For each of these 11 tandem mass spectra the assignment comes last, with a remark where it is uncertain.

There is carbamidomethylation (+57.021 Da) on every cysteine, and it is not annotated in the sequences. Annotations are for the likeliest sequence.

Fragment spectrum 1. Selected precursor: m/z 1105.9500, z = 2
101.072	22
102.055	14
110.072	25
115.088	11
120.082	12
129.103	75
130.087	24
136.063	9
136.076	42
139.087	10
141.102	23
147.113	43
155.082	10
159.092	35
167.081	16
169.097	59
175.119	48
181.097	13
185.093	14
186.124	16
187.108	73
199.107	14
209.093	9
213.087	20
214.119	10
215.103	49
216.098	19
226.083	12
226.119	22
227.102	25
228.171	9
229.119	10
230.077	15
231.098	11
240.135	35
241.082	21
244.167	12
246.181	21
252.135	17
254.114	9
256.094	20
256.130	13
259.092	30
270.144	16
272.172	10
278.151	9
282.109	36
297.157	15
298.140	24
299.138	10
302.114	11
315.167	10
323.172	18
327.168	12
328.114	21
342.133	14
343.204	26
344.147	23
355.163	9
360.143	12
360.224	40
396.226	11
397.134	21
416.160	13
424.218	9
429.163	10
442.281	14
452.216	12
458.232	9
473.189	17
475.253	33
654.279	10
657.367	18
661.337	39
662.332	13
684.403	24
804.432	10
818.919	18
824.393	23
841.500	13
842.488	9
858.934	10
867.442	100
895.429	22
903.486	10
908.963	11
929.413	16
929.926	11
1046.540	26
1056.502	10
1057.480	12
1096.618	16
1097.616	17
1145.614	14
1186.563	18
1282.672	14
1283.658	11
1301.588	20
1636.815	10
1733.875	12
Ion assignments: 147.11 = y1; 246.18 = y2; 360.22 = y3; 475.25 = y4; 661.34 = y5; 824.39 = y6; 895.43 = y7; 1186.56 = y9; 1301.59 = y10; 929.41 = y15^2+; 129.10 = y1-18; 130.09 = y1-17; 228.17 = y2-18; 343.20 = y3-17; 458.23 = y4-17; 256.09 = b3-98; 328.11 = internal PDD; 416.16 = internal WDN; 429.16 = internal PDDT; 101.07 = imm(Q); 136.08 = imm(Y); 159.09 = imm(W)
Putative IDs:
- ADS(ph)PDDTKDYQAYWDNVK, 98%

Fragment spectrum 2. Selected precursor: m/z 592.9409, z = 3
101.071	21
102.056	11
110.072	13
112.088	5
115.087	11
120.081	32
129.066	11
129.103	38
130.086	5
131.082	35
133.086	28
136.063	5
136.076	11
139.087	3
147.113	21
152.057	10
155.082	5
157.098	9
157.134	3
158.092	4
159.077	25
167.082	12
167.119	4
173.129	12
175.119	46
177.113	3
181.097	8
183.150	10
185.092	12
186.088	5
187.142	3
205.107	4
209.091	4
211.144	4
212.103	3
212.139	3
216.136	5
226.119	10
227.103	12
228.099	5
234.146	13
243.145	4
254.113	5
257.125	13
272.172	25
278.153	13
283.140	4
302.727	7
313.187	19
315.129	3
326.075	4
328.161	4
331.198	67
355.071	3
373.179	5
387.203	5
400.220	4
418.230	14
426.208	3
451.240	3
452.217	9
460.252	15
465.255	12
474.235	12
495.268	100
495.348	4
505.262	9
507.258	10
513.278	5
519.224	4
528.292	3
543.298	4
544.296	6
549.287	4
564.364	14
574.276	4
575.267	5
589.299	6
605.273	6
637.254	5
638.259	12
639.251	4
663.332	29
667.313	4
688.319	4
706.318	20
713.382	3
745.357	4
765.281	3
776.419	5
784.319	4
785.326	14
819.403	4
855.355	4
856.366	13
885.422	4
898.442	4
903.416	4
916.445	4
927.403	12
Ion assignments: 147.11 = y1; 234.15 = y2; 331.20 = y3; 418.23 = y4; 505.26 = y5; 663.33 = y7; 776.42 = y8; 159.08 = b2; 326.08 = b3; 638.26 = b6; 785.33 = b7; 129.10 = y1-18; 130.09 = y1-17; 216.14 = y2-18; 313.19 = y3-18; 157.10 = y3-18^2+; 400.22 = y4-18; 575.27 = y6-17; 228.10 = b3-98; 903.42 = b9-98; 452.22 = b9-98^2+; 131.08 = a2; 589.30 = internal PSKFE; 102.06 = imm(E); 120.08 = imm(F)
Putative IDs:
- SAS(ph)PSKFESLASSSPSK, 95%

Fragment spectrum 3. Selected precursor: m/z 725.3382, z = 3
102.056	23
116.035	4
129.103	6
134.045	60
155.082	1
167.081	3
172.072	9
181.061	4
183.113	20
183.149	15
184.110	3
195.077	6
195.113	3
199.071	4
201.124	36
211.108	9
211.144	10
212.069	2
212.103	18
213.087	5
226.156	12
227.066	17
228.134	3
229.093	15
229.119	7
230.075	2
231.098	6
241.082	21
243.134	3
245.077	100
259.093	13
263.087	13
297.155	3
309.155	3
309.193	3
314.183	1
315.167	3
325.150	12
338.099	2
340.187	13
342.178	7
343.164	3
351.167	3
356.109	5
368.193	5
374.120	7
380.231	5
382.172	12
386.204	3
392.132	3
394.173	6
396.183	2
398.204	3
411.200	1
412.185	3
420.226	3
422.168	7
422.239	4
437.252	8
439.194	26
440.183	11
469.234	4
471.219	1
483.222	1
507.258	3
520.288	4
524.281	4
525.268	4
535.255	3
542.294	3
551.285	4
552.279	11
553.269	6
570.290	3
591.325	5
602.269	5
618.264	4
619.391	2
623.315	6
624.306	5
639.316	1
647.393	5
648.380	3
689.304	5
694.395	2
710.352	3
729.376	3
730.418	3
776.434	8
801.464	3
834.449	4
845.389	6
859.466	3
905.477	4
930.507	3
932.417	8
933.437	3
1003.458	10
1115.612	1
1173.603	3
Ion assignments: 134.05 = y1; 263.09 = y2; 392.13 = y3; 602.27 = y5; 229.12 = b2; 343.16 = b3; 570.29 = b6; 116.04 = y1-18; 245.08 = y2-18; 374.12 = y3-18; 211.11 = b2-18; 325.15 = b3-18; 382.17 = b4-18; 439.19 = b5-18; 440.18 = b5-17; 552.28 = b6-18; 553.27 = b6-17; 623.32 = b7-18; 624.31 = b7-17; 710.35 = b8-18; 102.06 = a1; 201.12 = a2; 315.17 = a3; 542.29 = a6; 172.07 = internal NG; 183.15 = internal PL-28; 184.11 = internal PN-28; 211.14 = internal PL; 212.10 = internal PN; 226.16 = internal PK; 228.13 = internal GGL; 229.09 = internal NGG; 231.10 = internal EE-28; 241.08 = internal EE-18; 243.13 = internal LE; 259.09 = internal EE; 309.16 = internal PNP; 340.19 = internal PLE; 342.18 = internal NGGL; 422.24 = internal PNPL; 437.25 = internal PKPN; 469.23 = internal PLEE; 551.29 = internal PNPLE; 647.39 = internal PKPNPL
Putative IDs:
- EVNGGLASGVAT(ph)PKPNPLEED, 85%

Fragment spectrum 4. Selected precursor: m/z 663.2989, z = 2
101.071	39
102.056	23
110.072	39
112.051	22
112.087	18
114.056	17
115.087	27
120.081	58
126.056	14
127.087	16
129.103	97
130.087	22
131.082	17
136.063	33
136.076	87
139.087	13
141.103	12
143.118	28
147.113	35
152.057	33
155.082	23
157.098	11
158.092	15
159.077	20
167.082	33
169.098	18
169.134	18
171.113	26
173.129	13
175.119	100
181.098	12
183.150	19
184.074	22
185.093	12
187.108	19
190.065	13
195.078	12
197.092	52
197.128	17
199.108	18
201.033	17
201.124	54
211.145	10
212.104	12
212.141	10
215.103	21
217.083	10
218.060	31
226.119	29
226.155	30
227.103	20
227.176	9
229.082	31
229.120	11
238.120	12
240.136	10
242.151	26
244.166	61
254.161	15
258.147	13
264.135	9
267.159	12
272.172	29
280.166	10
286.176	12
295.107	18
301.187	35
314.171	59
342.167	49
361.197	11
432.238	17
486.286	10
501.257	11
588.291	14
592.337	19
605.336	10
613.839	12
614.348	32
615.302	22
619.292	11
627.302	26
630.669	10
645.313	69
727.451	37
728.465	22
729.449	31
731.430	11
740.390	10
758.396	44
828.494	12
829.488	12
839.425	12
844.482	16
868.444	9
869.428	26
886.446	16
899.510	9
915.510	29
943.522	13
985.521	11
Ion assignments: 175.12 = y1; 361.20 = y2; 432.24 = y3; 114.06 = b1; 229.08 = b2; 342.17 = b3; 158.09 = y1-17; 501.26 = y4-98; 588.29 = y5-98; 645.31 = y6-98; 758.40 = y7-98; 886.45 = y8-98; 314.17 = a3; 101.07 = imm(Q); 112.09 = imm(R-17)
Putative IDs:
- (ac)-ADIQIGSS(ph)AWR, 75%
- (ac)-ADIQIGS(ph)SAWR, 20%
The doubt is over which residue is modified.

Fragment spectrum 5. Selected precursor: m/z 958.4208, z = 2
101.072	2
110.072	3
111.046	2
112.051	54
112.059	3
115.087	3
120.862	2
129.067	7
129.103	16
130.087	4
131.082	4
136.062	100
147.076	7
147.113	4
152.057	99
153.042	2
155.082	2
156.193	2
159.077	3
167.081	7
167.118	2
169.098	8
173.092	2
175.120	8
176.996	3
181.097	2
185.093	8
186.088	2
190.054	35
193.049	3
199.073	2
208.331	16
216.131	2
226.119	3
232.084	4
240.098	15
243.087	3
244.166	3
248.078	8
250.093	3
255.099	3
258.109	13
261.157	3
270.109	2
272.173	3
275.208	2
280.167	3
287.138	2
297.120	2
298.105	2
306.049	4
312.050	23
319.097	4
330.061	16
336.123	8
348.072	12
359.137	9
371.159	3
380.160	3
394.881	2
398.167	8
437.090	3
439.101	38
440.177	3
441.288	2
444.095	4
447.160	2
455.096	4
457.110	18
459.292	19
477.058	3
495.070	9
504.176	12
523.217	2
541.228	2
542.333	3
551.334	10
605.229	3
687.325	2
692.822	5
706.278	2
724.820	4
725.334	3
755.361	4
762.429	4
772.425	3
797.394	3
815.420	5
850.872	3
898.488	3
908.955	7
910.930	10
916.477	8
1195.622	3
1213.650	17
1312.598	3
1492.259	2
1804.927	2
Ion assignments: 147.11 = y1; 275.21 = y2; 459.29 = y4; 190.05 = b1; 319.10 = b2; 447.16 = b3; 504.18 = b4; 605.23 = b5; 129.10 = y1-18; 130.09 = y1-17; 441.29 = y4-18; 542.33 = y5-98; 815.42 = y8-98; 916.48 = y9-98; 1213.65 = y12-98; 255.10 = b2-64; 440.18 = b4-64; 541.23 = b5-64; 101.07 = imm(Q)
Putative IDs:
- (ac)-M(ox)EQGTPSITGSET(ph)PSKK, 75%
- (ac)-M(ox)EQGTPSITGS(ph)ETPSKK, 10%
The doubt is over which residue is modified.

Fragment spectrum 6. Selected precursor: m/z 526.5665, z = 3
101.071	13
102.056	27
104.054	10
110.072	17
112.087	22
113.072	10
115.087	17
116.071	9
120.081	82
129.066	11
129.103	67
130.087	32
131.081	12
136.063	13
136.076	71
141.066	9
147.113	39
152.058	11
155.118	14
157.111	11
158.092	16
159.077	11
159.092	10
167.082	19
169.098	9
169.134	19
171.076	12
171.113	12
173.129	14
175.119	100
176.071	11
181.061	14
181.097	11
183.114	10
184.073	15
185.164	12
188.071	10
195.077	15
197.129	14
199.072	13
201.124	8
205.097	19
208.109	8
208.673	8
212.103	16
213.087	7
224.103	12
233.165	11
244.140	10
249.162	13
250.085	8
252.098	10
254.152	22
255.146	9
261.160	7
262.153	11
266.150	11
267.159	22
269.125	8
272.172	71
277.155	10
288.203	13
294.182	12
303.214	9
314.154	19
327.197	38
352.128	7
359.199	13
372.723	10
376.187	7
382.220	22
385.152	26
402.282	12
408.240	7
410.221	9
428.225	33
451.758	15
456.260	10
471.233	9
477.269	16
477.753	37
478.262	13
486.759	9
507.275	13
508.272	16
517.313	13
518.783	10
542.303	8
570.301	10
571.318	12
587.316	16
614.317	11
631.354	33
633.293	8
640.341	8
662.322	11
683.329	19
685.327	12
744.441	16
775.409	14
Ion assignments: 175.12 = y1; 303.21 = y2; 402.28 = y3; 517.31 = y4; 631.35 = y5; 744.44 = y6; 372.72 = y6^2+; 408.24 = y7^2+; 451.76 = y8^2+; 158.09 = y1-17; 614.32 = y5-17; 507.28 = y9-18^2+; 199.07 = b2-98; 102.06 = a1; 112.09 = imm(R-17); 136.08 = imm(Y)
Putative IDs:
- ES(ph)SYESALNDVKR, 30%
- ESS(ph)YESALNDVKR, 30%
- ESSYES(ph)ALNDVKR, 25%
- ESSY(ph)ESALNDVKR, 15%
The doubt is over which residue is modified.

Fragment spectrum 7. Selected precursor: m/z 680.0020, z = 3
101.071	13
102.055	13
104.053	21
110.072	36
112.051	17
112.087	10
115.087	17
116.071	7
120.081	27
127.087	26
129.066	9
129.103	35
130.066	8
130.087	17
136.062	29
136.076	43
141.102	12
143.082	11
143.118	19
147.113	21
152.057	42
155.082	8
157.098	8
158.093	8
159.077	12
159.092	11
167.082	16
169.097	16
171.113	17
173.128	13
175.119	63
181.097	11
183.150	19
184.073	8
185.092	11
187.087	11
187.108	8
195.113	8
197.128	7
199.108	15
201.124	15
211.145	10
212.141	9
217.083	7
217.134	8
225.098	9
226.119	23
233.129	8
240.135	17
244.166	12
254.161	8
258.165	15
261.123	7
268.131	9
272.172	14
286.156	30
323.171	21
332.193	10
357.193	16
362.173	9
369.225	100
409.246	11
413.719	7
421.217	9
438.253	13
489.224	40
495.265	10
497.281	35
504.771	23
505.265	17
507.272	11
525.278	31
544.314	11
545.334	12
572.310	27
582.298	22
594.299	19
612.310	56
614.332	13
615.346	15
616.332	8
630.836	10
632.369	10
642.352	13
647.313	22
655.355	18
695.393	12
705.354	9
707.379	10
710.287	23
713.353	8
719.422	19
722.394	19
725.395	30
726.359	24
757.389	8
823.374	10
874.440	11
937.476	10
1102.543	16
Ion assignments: 175.12 = y1; 272.17 = y2; 369.23 = y3; 710.29 = y6; 823.37 = y7; 261.12 = b2; 362.17 = b3; 572.31 = b5; 1102.54 = b11; 158.09 = y1-17; 254.16 = y2-18; 525.28 = y5-98; 612.31 = y6-98; 725.40 = y7-98; 233.13 = a2; 544.31 = a5; 409.25 = internal PTPI; 112.09 = imm(R-17); 136.08 = imm(Y)
Putative IDs:
- YPTPIPTSSTGILSSS(ph)PPR, 90%
- YPTPIPTSSTGILSS(ph)SPPR, 5%
The doubt is over which residue is modified.

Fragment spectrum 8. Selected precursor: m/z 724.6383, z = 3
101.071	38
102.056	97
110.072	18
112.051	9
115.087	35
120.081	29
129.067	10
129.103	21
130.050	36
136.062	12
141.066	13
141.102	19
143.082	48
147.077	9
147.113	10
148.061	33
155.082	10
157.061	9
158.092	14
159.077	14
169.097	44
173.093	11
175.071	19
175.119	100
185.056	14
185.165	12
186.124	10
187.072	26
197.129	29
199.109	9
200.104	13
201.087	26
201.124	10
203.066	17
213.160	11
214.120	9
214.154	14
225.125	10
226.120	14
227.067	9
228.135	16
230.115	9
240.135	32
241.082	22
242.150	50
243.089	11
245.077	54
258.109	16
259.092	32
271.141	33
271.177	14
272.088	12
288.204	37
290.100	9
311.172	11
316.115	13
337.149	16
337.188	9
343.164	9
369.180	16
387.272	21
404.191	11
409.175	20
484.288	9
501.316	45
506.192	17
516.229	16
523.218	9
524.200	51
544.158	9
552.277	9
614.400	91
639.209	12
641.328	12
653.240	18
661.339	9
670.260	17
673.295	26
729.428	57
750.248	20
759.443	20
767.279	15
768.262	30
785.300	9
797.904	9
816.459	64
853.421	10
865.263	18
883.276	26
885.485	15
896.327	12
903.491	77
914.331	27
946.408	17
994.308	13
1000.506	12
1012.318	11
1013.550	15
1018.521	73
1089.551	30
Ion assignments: 175.12 = y1; 288.20 = y2; 387.27 = y3; 501.32 = y4; 614.40 = y5; 729.43 = y6; 816.46 = y7; 903.49 = y8; 1018.52 = y9; 1089.55 = y10; 242.15 = b2; 639.21 = b5; 883.28 = b7; 1012.32 = b8; 158.09 = y1-17; 271.18 = y2-17; 484.29 = y4-17; 885.49 = y8-18; 1000.51 = y9-18; 225.13 = b2-17; 311.17 = b3-98; 785.30 = b7-98; 865.26 = b7-18; 994.31 = b8-18; 101.07 = a1; 214.15 = a2; 115.09 = internal AA-28; 143.08 = internal AA; 147.08 = internal SS-28; 157.06 = internal SS-18; 159.08 = internal AD-28; 173.09 = internal EA-28; 175.07 = internal SS; 185.06 = internal DS-18; 185.17 = internal VL-28; 186.12 = internal NV-28; 187.07 = internal AD; 201.09 = internal EA; 203.07 = internal DS; 213.16 = internal VL; 214.12 = internal NV; 227.07 = internal DE-18; 228.14 = internal LN; 245.08 = internal DE; 258.11 = internal AAD; 272.09 = internal DSS-18; 290.10 = internal DSS; 316.12 = internal DEA; 343.16 = internal DLN; 102.06 = imm(E)
Putative IDs:
- QLS(ph)DDEDEAADSSDLNVLR, 99%

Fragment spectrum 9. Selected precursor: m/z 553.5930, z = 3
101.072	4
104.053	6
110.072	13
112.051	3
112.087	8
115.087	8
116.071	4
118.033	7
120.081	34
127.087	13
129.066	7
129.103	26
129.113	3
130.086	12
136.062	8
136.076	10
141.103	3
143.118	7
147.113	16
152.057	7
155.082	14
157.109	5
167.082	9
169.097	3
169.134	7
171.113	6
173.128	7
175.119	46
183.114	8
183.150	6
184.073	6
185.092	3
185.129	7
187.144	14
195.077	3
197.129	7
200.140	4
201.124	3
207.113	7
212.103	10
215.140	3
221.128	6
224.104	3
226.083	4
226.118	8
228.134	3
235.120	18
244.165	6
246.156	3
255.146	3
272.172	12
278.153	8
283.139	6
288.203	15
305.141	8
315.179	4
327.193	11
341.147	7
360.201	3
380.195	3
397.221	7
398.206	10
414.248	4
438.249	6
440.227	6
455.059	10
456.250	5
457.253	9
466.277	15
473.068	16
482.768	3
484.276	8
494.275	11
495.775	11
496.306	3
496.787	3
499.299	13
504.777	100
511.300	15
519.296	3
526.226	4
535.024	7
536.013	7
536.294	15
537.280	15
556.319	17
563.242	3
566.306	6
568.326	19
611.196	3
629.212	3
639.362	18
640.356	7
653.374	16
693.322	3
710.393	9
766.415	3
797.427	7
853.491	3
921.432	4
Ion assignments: 175.12 = y1; 212.10 = y3^2+; 228.13 = b2; 640.36 = b6; 157.11 = y1-18; 921.43 = y8-98; 200.14 = a2; 104.05 = imm(M); 112.09 = imm(R-17); 129.11 = imm(R)
Putative IDs:
- LNIEAVS(ph)M(ox)PKGM(ox)TR, 35%
- LNIEAVSM(ox)PKGM(ox)T(ph)R, 10%
The doubt is over which residue is modified.

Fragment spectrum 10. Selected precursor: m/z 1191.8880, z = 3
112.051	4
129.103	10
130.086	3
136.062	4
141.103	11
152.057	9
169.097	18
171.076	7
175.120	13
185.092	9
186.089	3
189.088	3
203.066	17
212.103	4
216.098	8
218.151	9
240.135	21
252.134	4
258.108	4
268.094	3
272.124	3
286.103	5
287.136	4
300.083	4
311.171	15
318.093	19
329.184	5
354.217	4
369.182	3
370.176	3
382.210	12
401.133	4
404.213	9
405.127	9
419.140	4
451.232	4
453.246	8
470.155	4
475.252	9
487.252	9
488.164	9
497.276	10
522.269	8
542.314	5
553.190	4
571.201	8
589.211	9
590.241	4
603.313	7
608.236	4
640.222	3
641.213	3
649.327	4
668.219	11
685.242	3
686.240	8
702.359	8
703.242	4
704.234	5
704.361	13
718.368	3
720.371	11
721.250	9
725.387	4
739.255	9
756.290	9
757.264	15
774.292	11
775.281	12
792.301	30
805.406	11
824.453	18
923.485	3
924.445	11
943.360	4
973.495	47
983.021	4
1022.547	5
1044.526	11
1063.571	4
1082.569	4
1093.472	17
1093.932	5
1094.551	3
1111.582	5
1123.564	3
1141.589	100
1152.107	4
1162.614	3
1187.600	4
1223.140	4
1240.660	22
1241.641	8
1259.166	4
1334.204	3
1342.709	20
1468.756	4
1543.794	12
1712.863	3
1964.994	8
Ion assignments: 218.15 = y2; 404.21 = y4; 475.25 = y5; 603.31 = y6; 704.36 = y7; 805.41 = y8; 973.50 = y10; 487.25 = y10^2+; 1044.53 = y11; 1141.59 = y12; 1240.66 = y13; 1468.76 = y15; 1964.99 = y20; 983.02 = y20^2+; 203.07 = b2; 318.09 = b3; 405.13 = b4; 721.25 = b7; 792.30 = b8; 129.10 = y1-18; 130.09 = y1-17; 329.18 = y3-18; 1123.56 = y12-18; 1152.11 = y24-98^2+; 1187.60 = y25-98^2+; 1223.14 = y26-98^2+; 1342.71 = y29-98^2+; 300.08 = b3-18; 488.16 = b5-18; 589.21 = b6-18; 703.24 = b7-18; 704.23 = b7-17; 774.29 = b8-18; 775.28 = b8-17; 943.36 = b10-17; 141.10 = internal AP-28; 169.10 = internal AP; 171.08 = internal ST-18; 186.09 = internal NA; 189.09 = internal ST; 216.10 = internal TN; 240.14 = internal APA; 258.11 = internal AGE; 272.12 = internal AAE; 287.14 = internal TNA; 311.17 = internal APAA; 382.21 = internal PAAAA; 419.14 = internal DDST; 453.25 = internal PAAAAA; 497.28 = internal PAAEK
Putative IDs:
- SDDSTTNAPAAAAAS(ph)PTPAAEKEVVPAPATTQAGEAK, 70%
- SDDSTTNAPAAAAASPT(ph)PAAEKEVVPAPATTQAGEAK, 30%
The doubt is over which residue is modified.

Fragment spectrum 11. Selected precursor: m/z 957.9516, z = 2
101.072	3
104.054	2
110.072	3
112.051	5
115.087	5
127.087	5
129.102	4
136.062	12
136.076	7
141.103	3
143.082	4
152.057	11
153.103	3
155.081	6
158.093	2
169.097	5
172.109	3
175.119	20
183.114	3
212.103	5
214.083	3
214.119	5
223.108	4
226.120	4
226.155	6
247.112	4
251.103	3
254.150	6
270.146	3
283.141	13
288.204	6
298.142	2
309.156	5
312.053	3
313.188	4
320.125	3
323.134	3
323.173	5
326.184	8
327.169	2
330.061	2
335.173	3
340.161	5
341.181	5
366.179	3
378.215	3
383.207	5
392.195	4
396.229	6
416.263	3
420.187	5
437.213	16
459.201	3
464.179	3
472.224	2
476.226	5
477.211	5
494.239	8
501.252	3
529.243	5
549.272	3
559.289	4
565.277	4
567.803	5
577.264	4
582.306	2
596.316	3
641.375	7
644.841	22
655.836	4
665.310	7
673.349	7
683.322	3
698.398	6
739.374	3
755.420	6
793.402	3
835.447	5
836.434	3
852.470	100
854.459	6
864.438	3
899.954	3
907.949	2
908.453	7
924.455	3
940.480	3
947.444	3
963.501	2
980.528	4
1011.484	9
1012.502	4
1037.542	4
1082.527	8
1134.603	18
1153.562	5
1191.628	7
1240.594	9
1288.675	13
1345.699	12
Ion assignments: 175.12 = y1; 288.20 = y2; 416.26 = y3; 641.38 = y5; 698.40 = y6; 755.42 = y7; 852.47 = y8; 980.53 = y9; 1037.54 = y10; 1134.60 = y11; 567.80 = y11^2+; 1191.63 = y12; 596.32 = y12^2+; 1288.68 = y13; 644.84 = y13^2+; 1345.70 = y14; 673.35 = y14^2+; 158.09 = y1-17; 835.45 = y8-17; 963.50 = y9-17; 559.29 = y11-17^2+; 254.15 = b3-18; 341.18 = b4-98; 472.22 = b5-98; 529.24 = b6-98; 683.32 = b8-98; 127.09 = internal GP-28; 155.08 = internal GP; 212.10 = internal GPG; 226.12 = internal QP; 283.14 = internal PGQ; 309.16 = internal GPGP; 340.16 = internal GPGQ; 437.21 = internal PGPGQ; 494.24 = internal PGQPGG; 565.28 = internal PGGPQQ; 101.07 = imm(Q); 104.05 = imm(M)
Putative IDs:
- ASLS(ph)MGPGPGQPGGPQQIR, 85%
- AS(ph)LSMGPGPGQPGGPQQIR, 15%
The doubt is over which residue is modified.

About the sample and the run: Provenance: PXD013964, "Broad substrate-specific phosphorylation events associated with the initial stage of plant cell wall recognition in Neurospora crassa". Organism of origin: Neurospora crassa. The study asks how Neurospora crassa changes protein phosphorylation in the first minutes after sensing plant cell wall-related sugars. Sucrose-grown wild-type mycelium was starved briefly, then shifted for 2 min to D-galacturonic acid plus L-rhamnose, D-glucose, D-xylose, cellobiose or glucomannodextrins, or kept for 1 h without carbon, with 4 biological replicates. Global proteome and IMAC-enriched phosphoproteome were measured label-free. The protease here was trypsin. Recorded on Q Exactive.